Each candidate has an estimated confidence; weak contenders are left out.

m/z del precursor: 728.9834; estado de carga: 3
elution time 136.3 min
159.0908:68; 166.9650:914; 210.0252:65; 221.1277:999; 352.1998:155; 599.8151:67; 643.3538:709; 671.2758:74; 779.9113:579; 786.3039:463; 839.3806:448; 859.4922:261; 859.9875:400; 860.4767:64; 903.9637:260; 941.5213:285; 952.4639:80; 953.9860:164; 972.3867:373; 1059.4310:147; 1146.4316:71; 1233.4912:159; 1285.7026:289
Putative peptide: GLHINC[+57.0215]SGLSSSWDNC[+57.0215]YSK
Reliability: strong, 90%
Close rivals: n/a
Mods: carbamidomethylation on C6 and carbamidomethylation on C16
Calculated mass: 2183.9364 Da
Bonds covered: 7 of 18
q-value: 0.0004
From protein: Lipoprotein (PP_5504, A0A140FW60)
Species: Pseudomonas putida
Fragment annotation:
786.30 → y6
839.38 → b8
972.39 → y7
1233.49 → y10
1059.43 → y8
952.46 → b9
671.28 → y5
1146.43 → y9
159.09 → immonium W

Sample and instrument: Source organism: Pseudomonas putida KT2440. Sample conditions: strain: PaW85 (KT2440 isogenic); material: whole cells; genotype: truA deletion; medium: M9 glucose + casamino acids; time: mid-log phase. Protein digestion was performed with trypsin. The spectra were recorded on LTQ Orbitrap XL.